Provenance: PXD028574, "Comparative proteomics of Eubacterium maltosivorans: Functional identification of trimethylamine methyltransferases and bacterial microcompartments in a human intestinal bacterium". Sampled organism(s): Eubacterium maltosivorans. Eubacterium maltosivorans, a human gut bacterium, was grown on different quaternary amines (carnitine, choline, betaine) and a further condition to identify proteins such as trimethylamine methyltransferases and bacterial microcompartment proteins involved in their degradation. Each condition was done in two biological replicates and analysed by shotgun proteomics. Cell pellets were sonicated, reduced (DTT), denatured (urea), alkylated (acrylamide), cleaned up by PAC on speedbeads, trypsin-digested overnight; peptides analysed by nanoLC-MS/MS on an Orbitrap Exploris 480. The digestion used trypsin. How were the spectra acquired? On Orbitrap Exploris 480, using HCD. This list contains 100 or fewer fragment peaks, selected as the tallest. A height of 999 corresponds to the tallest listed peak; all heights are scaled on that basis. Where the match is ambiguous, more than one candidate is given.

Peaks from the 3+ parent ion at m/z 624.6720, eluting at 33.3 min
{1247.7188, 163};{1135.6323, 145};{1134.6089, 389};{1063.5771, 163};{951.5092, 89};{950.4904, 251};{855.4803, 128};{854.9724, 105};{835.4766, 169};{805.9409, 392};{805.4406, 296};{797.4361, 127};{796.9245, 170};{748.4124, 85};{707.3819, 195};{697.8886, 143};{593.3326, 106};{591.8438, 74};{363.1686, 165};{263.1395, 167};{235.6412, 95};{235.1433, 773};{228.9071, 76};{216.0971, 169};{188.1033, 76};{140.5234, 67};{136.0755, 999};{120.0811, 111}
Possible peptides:
1. YVNTFLALDKNLAYAR	99%
PTMs: none
Calculated mass: 1870.9941 Da
Error: +0.0 ppm
Explained intensity: 86%
Backbone bonds with an ion: 11 of 15
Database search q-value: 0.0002
Protein: V-type ATP synthase alpha chain (atpA, A0A4P9C5I3)
Protein's organism: Eubacterium maltosivorans
Neutral mass: 1870.994 Da
Annotation: 593.3326 is y5, 707.3819 is y6, 835.4766 is y7, 950.4904 is y8, 1063.5771 is y9, 1134.6089 is y10, 1247.7188 is y11, 697.8886 is y12++, 748.4124 is y13++, 805.4406 is y14++, 854.9724 is y15++, 263.1395 is b2, 796.9245 is y14-NH3++, 235.1433 is a2, 188.1033 is internal NT-CO, 216.0971 is internal NT, 120.0811 is imm(F), 136.0755 is imm(Y), 805.9409 is y14++ isotope, 855.4803 is y15++ isotope